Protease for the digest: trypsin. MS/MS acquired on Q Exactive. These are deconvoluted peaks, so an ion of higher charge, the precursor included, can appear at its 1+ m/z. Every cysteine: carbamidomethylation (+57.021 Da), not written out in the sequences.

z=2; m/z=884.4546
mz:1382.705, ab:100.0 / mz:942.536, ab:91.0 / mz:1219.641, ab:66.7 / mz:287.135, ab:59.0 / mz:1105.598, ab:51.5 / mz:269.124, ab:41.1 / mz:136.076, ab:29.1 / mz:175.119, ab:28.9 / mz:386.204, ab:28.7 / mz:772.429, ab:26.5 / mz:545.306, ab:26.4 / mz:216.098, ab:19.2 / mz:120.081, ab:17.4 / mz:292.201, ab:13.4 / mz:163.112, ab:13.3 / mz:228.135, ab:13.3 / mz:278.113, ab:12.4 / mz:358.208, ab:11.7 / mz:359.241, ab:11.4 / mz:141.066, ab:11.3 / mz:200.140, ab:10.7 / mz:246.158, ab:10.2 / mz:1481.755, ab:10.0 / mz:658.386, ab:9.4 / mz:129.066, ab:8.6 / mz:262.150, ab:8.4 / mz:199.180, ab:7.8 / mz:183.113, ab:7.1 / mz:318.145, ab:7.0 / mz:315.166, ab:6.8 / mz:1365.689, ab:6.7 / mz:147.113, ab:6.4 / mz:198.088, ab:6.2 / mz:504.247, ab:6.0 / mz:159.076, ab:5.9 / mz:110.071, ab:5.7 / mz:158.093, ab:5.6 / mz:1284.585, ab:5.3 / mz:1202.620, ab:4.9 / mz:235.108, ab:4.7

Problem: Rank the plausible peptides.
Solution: ASQVYNYGLNLGELAR 99%

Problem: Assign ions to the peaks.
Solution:
- 136.08: imm. Y
- 141.07: b2-H2O
- 158.09: y1-NH3
- 159.08: b2
- 175.12: y1
- 198.09: int SQ-H2O
- 200.14: int QV-CO
- 216.10: int SQ
- 228.14: int QV
- 246.16: y2
- 269.12: b3-H2O
- 278.11: int YN
- 287.14: b3
- 315.17: int SQV
- 358.21: a4
- 359.24: y3
- 386.20: b4
- 545.31: y5
- 658.39: y6
- 772.43: y7
- 942.54: y9
- 1105.60: y10
- 1202.62: y11-NH3
- 1219.64: y11
- 1365.69: y12-NH3
- 1382.71: y12

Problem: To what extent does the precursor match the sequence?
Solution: From the calculated m/z, 884.4549, an error of -0.3 ppm follows.

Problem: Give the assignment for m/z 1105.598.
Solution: Peak at m/z 1105.598, assigned y10: the last 10 residues (YGLNLGELAR), charge 1+.